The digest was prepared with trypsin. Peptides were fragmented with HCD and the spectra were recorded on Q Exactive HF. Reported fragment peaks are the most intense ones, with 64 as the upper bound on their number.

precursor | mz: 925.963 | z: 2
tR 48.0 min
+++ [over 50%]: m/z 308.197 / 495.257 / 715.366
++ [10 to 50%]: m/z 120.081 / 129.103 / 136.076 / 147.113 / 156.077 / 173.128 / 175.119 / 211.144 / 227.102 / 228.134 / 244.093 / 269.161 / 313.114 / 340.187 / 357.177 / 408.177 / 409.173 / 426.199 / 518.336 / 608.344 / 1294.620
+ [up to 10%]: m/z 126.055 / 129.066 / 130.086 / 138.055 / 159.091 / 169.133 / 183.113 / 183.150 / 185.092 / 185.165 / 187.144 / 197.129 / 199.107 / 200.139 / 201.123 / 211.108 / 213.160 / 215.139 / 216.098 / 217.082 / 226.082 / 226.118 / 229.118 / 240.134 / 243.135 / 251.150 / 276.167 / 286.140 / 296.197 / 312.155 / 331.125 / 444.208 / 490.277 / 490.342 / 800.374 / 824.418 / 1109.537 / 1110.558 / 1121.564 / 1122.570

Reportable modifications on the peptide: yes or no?
No reportable modification.

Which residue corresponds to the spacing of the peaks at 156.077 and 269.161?
Between the peaks lies a gap of 113.084, matching leucine or isoleucine (L/I), for which the residue mass is 113.084.

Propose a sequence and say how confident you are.
INESIGQGDLSELPELH - 0.99

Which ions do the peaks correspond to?
495.257 y4 | 156.077 y1 | 228.134 b2 | 426.199 b4-H2O | 269.161 y2 | 313.114 int(NES-H2O) | 357.177 b3 | 340.187 int(ELP) | 1294.620 y12 | 608.344 y5 | 444.208 b4 | 331.125 int(NES) | 1109.537 y10 | 200.139 a2 | 251.150 y2-H2O | 211.108 b2-NH3 | 286.140 int(GDL) | 824.418 y7

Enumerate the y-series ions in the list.
y1, y2, y4, y5, y7, y10 and y12.

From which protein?
Peroxisomal acyl-coenzyme A oxidase 1 (Acox1, Q9R0H0), residues 355 to 371 (shared; other genes: 2).

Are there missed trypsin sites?
No.

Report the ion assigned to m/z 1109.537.
The peak at m/z 1109.537 belongs to y10, i.e. the last 10 residues (GDLSELPELH), charge 1+.